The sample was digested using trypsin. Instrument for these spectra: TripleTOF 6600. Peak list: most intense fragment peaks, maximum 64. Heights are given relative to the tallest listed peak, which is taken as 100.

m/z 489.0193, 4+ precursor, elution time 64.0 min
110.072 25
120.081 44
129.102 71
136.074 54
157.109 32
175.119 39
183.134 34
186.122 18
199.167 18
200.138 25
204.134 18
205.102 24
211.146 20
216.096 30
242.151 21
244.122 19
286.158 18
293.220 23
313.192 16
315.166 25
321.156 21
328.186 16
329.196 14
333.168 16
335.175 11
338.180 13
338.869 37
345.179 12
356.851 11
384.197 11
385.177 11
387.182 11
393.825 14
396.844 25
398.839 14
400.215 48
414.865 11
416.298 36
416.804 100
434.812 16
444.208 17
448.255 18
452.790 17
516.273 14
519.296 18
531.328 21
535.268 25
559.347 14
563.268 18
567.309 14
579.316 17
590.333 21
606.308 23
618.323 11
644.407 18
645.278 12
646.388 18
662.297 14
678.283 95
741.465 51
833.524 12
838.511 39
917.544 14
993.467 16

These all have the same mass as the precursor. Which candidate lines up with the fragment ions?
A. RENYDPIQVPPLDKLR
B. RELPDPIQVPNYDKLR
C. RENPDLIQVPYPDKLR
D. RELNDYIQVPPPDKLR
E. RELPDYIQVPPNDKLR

The peptide is RENYDPIQVPPLDKLR (A).

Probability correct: 99%
Peak annotations: {"imm(Y)": 136.074, "y1-H2O": 157.109, "y1": 175.119, "y3-NH3^2": 200.138, "y3": 416.298, "y4": 531.328, "b4": 563.268, "y5": 644.407, "b5": 678.283, "y6": 741.465, "y7": 838.511}